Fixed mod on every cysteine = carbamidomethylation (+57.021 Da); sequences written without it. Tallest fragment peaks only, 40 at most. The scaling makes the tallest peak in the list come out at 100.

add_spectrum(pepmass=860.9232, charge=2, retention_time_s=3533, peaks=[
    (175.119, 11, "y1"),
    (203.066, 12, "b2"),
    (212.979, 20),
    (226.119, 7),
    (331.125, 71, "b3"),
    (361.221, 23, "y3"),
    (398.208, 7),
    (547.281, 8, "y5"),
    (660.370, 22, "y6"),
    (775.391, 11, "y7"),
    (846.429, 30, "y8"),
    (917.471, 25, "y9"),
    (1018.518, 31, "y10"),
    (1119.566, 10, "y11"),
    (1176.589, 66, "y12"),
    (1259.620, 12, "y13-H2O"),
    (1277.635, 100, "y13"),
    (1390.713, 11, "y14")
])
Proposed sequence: SDQITGTTAADIADSVR
Chance of being right: 99%
PTMs: none
Elemental formula: C69H117N21O30
Backbone bonds with an ion: 13 of 16
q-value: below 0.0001
Stretches of unproven order: S1-D2, A13-D14, S15-V16

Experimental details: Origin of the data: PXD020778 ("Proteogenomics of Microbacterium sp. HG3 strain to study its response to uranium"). The sample derives from Microbacterium sp. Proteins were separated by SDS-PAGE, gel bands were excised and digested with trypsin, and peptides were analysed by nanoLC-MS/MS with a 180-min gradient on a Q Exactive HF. The sample was digested using trypsin. Instrument used: Q Exactive HF.